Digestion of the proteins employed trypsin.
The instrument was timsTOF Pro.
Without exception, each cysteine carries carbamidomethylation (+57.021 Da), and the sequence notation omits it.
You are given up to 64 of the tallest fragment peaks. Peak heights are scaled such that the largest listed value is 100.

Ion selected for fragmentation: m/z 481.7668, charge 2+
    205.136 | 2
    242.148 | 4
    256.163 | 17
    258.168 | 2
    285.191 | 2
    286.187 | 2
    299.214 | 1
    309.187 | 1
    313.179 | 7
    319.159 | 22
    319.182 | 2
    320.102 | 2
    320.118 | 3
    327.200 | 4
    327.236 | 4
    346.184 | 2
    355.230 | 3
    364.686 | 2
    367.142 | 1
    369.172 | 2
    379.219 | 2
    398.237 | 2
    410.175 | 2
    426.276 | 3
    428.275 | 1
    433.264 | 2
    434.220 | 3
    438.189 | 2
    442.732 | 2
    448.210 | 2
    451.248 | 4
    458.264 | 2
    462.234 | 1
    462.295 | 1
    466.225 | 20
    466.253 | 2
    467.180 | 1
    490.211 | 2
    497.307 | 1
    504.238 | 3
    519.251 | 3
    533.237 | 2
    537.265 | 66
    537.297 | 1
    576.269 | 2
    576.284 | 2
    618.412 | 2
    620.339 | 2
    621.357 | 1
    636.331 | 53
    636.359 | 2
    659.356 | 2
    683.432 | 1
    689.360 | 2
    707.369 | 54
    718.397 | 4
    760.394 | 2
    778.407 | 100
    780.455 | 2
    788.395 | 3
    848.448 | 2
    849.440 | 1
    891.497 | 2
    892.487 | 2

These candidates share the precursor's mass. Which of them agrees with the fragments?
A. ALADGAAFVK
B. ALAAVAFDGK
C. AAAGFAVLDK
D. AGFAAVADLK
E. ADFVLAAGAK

Option B: ALAAVAFDGK. b and y ions that find a matching peak: 4 for A, 11 for B, 1 for C, 1 for D and 1 for E.

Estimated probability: 0.99
Peaks accounted for: 242.148 -> internal AAV | 256.163 -> b3 | 309.187 -> b4-H2O | 319.159 -> y3 | 327.200 -> b4 | 355.230 -> internal LAAV | 426.276 -> b5 | 448.210 -> y4-H2O | 466.225 -> y4 | 497.307 -> b6 | 519.251 -> y5-H2O | 537.265 -> y5 | 636.331 -> y6 | 689.360 -> y7-H2O | 707.369 -> y7 | 760.394 -> y8-H2O | 778.407 -> y8 | 891.497 -> y9